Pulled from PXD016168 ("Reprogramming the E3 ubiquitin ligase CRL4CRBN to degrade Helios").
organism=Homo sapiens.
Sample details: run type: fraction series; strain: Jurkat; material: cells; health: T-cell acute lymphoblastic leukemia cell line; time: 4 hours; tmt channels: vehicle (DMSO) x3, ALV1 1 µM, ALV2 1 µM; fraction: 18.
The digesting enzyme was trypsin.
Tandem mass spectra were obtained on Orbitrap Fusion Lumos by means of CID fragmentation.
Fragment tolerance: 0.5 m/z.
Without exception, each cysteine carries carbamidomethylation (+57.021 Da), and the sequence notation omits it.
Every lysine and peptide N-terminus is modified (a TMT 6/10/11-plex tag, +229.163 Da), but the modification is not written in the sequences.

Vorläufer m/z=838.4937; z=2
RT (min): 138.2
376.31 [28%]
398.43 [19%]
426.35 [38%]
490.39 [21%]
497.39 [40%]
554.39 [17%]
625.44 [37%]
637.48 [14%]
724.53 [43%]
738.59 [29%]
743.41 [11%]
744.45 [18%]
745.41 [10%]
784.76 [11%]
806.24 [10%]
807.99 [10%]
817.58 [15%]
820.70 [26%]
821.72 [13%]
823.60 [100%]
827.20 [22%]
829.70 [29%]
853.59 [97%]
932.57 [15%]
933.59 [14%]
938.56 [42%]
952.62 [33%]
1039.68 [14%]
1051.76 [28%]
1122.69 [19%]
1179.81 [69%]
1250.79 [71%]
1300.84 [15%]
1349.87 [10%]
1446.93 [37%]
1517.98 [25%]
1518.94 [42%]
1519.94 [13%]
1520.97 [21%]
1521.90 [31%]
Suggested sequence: PVAGALDVSFNK, probability 99%
Modifications: only the fixed ones | Theoretical neutral mass: 1674.9711 Da | Explained intensity: 70% | Bonds covered: 11 of 11 | From protein: COP9 signalosome complex subunit 8 (COPS8, Q99627) | Protein's organism: Homo sapiens | Stretches of unproven order: none
Fragment ions:
376.31 → y1
398.43 → a2
426.35 → b2
490.39 → y2
497.39 → b3
554.39 → b4
625.44 → b5
637.48 → y3
724.53 → y4
738.59 → b6
823.60 → y5
829.70 → parent-H2O++
853.59 → b7
938.56 → y6
952.62 → b8
1039.68 → b9
1051.76 → y7
1122.69 → y8
1179.81 → y9
1250.79 → y10
1300.84 → b11
1349.87 → y11